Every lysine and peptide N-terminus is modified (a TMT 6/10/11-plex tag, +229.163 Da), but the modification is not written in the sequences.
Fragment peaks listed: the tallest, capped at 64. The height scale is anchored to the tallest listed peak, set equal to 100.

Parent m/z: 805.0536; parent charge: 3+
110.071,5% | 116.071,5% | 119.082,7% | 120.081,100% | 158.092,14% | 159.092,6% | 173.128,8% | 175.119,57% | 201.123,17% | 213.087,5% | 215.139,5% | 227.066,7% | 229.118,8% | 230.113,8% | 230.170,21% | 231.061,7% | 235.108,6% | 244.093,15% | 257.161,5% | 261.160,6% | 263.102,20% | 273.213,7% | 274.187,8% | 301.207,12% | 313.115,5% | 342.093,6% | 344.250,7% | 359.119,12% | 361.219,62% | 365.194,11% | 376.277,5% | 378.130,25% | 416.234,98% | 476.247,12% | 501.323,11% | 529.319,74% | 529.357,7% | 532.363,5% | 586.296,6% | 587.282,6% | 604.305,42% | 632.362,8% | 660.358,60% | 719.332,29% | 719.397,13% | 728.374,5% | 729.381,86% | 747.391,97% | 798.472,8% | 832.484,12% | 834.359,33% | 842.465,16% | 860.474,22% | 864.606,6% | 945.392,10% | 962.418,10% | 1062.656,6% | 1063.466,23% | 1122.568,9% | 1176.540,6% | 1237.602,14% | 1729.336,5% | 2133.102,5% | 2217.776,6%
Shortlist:
  ADIMSIFDDLTQDDQDSVR: secure
Bonds covered: 17 of 18
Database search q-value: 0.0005
Source protein: Phosphatase PP2A regulatory subunit A/Splicing factor 3B subunit 1-like HEAT repeat domain-containing protein (KIW84_066139, A0A9D4WGY5)
Location: 201-219
Organism: Pisum sativum
Order not fixed by the main ion series: F7-D8
Labelled peaks: 120.081 -> immonium F; 158.092 -> y1-NH3; 173.128 -> internal-SI-CO; 175.119 -> y1; 201.123 -> internal-SI; 215.139 -> internal-LT; 229.118 -> internal-DI; 230.113 -> y4-NH3^2; 230.170 -> intact tag; 231.061 -> internal-DD; 235.108 -> internal-FD-CO; 244.093 -> internal-QD; 257.161 -> y2-NH3; 261.160 -> internal-IF; 263.102 -> internal-FD; 273.213 -> a1; 274.187 -> y2; 301.207 -> b1; 359.119 -> internal-QDD; 361.219 -> y3; 378.130 -> internal-FDD; 416.234 -> b2; 476.247 -> y4; 501.323 -> a3; 529.319 -> b3; 586.296 -> y5-H2O; 587.282 -> y5-NH3; 604.305 -> y5; 632.362 -> a4; 660.358 -> b4; 719.332 -> y6; 719.397 -> a5; 729.381 -> b5-H2O; 747.391 -> b5; 832.484 -> a6; 834.359 -> y7; 842.465 -> b6-H2O; 860.474 -> b6; 945.392 -> y8-NH3; 962.418 -> y8; 1063.466 -> y9; 1122.568 -> b8; 1176.540 -> y10; 1237.602 -> b9

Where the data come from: In terms of species, the sample is from Lathyrus oleraceus subsp. oleraceus. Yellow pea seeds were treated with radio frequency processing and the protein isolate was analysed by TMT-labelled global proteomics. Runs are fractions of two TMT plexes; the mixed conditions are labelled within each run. Sample conditions: material: seed protein isolate. The digestion used trypsin. Instrument: Q Exactive (fragmentation by HCD).